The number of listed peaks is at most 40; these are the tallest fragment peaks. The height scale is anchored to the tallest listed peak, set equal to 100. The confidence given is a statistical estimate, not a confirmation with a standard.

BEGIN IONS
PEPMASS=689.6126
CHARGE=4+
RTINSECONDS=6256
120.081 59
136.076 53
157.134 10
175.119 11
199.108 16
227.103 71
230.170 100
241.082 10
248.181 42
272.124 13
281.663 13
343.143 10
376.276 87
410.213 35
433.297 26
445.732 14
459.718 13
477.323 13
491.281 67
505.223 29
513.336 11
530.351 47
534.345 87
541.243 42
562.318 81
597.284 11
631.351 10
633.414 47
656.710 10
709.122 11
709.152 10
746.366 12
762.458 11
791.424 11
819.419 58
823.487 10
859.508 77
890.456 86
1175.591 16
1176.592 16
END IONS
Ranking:
#1 [TMT6plex]-NFAQEALGDVVYC[Carbamidomethyl]SLPEVGTK[TMT6plex], 0.99
PTMs: a TMT 6/10/11-plex tag on the N-terminus, carbamidomethylation on C13 and a TMT 6/10/11-plex tag on K21 | Elemental formula: C117[13C]8H197N27[15N]2O38S | Theoretical neutral mass: 2754.4304 Da | Explained intensity: 72% | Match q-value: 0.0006 | Organism: Mus musculus | Precursor neutral mass: 2754.421 Da | Peptide ends: one end was not made by the enzyme
Peak annotations:
376.276 y1
477.323 y2
534.345 y3
633.414 y4
762.458 y5
859.508 y6
491.281 b2
562.318 b3
819.419 b5
890.456 b6
1175.591 b9
791.424 a5
199.108 int(PE-CO)
227.103 int(PE)
272.124 int(GDV)
120.081 imm(F)
136.076 imm(Y)
230.170 intact tag
1176.592 b9 13C

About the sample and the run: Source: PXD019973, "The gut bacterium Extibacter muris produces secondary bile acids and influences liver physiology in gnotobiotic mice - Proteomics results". Sample source (organism): Mus musculus. Sample details: material: liver. The protein sample was treated with trypsin for digestion. Measurements were performed with Q Exactive HF as the instrument.